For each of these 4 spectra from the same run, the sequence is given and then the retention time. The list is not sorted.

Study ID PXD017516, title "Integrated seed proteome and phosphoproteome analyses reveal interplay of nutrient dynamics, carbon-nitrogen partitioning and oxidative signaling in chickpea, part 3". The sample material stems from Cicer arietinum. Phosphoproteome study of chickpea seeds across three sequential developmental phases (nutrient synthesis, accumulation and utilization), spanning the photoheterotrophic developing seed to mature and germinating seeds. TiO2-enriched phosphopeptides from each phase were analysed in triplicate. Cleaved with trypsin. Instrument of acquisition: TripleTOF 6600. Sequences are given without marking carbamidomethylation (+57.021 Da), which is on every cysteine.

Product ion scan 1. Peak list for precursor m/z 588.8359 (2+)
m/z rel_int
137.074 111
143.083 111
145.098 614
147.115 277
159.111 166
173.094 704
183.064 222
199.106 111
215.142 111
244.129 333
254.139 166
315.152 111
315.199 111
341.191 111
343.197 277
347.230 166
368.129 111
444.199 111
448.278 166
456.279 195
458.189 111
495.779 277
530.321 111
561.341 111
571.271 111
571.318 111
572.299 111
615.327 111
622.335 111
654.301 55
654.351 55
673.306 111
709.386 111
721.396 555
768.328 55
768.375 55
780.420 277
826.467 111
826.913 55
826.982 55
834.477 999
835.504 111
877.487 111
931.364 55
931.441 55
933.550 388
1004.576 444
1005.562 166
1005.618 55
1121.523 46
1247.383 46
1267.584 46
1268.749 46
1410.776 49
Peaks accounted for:
143.083	internal-AA
145.098	a2
147.115	y1
173.094	b2
244.129	b3
343.197	b4
347.230	y3
448.278	y4
456.279	b5
721.396	y6
834.477	y7
933.550	y8
1004.576	y9
Best hit: TAAVLCLTTVK, 99%
Elution time: 27.4 minutes

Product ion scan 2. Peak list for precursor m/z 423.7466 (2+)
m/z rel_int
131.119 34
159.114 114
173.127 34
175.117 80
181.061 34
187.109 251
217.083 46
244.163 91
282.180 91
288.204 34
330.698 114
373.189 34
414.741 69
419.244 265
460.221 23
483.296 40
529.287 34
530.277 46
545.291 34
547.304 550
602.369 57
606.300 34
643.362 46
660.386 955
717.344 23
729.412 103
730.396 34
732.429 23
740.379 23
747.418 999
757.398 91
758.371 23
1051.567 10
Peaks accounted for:
159.114	a2
175.117	y1
187.109	b2
282.180	b3-H2O
288.204	y2
330.698	y5 2+
373.189	internal-LQM
414.741	parent-H2O 2+
419.244	y3
460.221	internal-SLQM
530.277	y4-NH3
547.304	y4
643.362	y5-NH3
660.386	y5
729.412	y6-H2O
730.396	y6-NH3
747.418	y6
Best hit: VSLQMIR, 99%
Elution time: 25.4 minutes

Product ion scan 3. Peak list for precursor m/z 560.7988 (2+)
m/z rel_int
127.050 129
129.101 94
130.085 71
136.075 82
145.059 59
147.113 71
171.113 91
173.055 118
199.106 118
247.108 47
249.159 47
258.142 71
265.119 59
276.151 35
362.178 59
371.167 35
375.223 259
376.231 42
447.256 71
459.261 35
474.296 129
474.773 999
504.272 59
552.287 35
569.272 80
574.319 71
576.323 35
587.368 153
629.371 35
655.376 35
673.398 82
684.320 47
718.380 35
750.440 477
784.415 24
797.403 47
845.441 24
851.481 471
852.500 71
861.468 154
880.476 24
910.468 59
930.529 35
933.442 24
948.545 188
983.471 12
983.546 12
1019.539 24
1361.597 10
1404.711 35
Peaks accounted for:
129.101	y1-H2O
130.085	y1-NH3
136.075	immonium Y
145.059	a2
147.113	y1
171.113	internal-PT-CO
173.055	b2
199.106	internal-PT
247.108	internal-TY-H2O
258.142	y2-H2O
265.119	internal-TY
276.151	y2
375.223	y3
474.296	y4
474.773	y8 2+
552.287	parent-NH3 2+
574.319	internal-PTYLV
587.368	y5
750.440	y6
845.441	b8
851.481	y7
930.529	y8-H2O
948.545	y8
Best hit: GDPTYLVVEK, 99%
Elution time: 24.6 minutes

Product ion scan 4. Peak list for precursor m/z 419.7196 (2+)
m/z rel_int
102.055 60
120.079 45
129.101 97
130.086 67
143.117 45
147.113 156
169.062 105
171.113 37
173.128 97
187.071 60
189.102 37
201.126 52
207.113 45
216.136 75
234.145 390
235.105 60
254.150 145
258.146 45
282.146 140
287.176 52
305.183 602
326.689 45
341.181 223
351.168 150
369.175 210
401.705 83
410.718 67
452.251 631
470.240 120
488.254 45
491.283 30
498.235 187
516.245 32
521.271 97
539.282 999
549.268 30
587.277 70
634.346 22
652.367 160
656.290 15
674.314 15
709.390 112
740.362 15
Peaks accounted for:
102.055	a1
120.079	immonium F
129.101	y1-H2O
130.086	y1-NH3
143.117	internal-GL-CO
147.113	y1
169.062	b2-H2O
171.113	internal-GL
173.128	internal-LS-CO
187.071	b2
201.126	internal-LS
216.136	y2-H2O
234.145	y2
258.146	internal-GLS
282.146	b3-H2O
287.176	y3-H2O
305.183	y3
326.689	y6 2+
369.175	b4-H2O
410.718	parent-H2O 2+
452.251	y4
516.245	b5-H2O
521.271	y5-H2O
539.282	y5
652.367	y6
674.314	b7-H2O
709.390	y7
Best hit: EGLSFASK, 99%
Elution time: 22.3 minutes